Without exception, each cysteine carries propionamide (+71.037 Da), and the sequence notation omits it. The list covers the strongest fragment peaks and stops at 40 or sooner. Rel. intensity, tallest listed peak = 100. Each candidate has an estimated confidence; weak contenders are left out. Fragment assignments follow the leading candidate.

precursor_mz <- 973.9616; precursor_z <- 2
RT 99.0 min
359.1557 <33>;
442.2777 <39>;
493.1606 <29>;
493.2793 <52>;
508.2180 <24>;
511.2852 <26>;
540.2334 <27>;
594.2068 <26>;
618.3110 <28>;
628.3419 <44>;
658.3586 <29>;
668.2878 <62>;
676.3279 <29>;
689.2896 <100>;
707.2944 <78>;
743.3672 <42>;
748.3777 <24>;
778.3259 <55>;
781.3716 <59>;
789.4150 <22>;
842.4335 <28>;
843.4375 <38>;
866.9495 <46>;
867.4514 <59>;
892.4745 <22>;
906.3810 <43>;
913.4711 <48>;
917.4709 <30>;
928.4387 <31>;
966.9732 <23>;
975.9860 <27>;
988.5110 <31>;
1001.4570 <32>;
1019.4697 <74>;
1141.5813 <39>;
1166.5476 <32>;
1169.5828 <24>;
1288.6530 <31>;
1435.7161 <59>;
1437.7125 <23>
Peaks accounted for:
| m/z | ion |
|---|---|
| 540.2334 | y5 |
| 668.2878 | y6 +Q |
| 781.3716 | y7 +L |
| 928.4387 | y8 +F |
| 1169.5828 | y10 +QL |
| 493.1606 | b4 |
| 594.2068 | b5 +T |
| 707.2944 | b6 +L |
| 778.3259 | b7 +A |
| 906.3810 | b8 +Q |
| 1019.4697 | b9 +L |
| 1166.5476 | b10 +F |
| 1437.7125 | y13-NH3 |
| 689.2896 | b6-H2O |
| 1001.4570 | b9-H2O |
| 359.1557 | internal SEAA |
Candidate: SEEM[Oxidation]TLAQLFLQSEAAY (almost certain, 99%)
Modified residues: oxidation on M4 | Share of listed intensity explained: 46% | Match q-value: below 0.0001 | Source protein: V-type proton ATPase 116 kDa subunit a 1 (ATP6V0A1, Q93050) | Precursor neutral mass: 1945.909 Da | Cleavage: one end was not made by the enzyme | Residues whose order the peaks leave open: S1-M4, S13-Y17

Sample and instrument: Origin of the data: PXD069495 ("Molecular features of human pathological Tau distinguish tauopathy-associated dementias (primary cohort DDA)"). The sample is from Homo sapiens. Recorded for this sample: material: cerebral cortex; clinical group: chronic traumatic encephalopathy; extract: sarkosyl-insoluble fraction. Protease used: trypsin. Note that the instrument was timsTOF Pro.